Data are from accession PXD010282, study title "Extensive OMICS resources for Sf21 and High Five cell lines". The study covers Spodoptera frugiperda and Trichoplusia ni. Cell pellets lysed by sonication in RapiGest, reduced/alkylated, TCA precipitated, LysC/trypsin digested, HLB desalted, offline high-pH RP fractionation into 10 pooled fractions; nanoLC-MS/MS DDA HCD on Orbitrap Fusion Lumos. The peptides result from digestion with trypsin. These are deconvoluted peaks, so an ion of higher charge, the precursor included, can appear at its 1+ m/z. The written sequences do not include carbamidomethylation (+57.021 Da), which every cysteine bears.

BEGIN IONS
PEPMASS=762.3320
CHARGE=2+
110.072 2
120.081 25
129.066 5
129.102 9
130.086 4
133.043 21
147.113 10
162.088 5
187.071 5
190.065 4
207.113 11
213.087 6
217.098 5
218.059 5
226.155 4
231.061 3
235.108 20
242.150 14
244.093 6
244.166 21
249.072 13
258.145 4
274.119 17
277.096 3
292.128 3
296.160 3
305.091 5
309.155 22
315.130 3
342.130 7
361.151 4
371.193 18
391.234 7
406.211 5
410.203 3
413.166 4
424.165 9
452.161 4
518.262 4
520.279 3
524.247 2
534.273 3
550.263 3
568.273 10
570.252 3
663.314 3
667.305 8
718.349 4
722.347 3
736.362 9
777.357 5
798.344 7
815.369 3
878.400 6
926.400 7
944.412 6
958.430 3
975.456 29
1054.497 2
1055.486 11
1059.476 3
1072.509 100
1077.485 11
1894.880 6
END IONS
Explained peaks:
147.11 → y1
406.21 → y3
534.27 → y4
663.31 → y5
777.36 → y6
878.40 → y7
975.46 → y8
1072.51 → y9
235.11 → b2
292.13 → b3
452.16 → b4
129.10 → y1-18
130.09 → y1-17
258.15 → y2-17
958.43 → y8-17
1054.50 → y9-18
1055.49 → y9-17
217.10 → b2-18
274.12 → b3-18
207.11 → a2
424.17 → a4
190.07 → GC-28 internal
218.06 → GC internal
244.09 → NE internal
296.16 → PPT internal
305.09 → SGC internal
410.20 → PPTN internal
570.25 → PTNEQ internal
667.31 → PPTNEQ internal
120.08 → Imm-F
133.04 → Imm-C(cam)
Peptide: FSGCPPTNEQMQK (99%)
PTMs: only the fixed ones
Formula: C63H98N18O22S2
Monoisotopic mass: 1522.6544 Da
Bond coverage: 10 of 12
Protein match: Eukaryotic translation initiation factor 3 subunit M (LOC118263919, A0A2H1VD71)
Residues: 153-165
Taxon: Spodoptera frugiperda
Precursor neutral mass: 1522.649 Da
Termini: one end was not made by the enzyme